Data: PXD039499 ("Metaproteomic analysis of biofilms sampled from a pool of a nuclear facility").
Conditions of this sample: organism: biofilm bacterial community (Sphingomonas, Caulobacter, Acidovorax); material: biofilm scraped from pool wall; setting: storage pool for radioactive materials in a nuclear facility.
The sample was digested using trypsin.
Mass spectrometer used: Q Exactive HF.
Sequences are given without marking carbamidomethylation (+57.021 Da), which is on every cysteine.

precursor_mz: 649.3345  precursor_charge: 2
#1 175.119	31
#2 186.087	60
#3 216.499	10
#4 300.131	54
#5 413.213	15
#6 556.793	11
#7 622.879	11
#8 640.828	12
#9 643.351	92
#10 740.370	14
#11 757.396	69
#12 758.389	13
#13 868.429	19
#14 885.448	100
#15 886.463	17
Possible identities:
1. ANNLQNPENKR | confident, 99%
Elemental formula: C52H88N20O19
Theoretical neutral mass: 1296.6535 Da
Cleavages seen: 6 of 10
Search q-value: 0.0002
Neutral mass: 1296.654 Da
Order taken from the database: A1-N2, P7-K10
Explained peaks: 175.119 [y1 +R] | 643.351 [y5] | 757.396 [y6 +N] | 885.448 [y7 +Q] | 556.793 [y9++ +NL] | 186.087 [b2 +AN] | 300.131 [b3 +N] | 413.213 [b4 +L] | 740.370 [y6-NH3] | 868.429 [y7-NH3] | 640.828 [precursor-NH3++]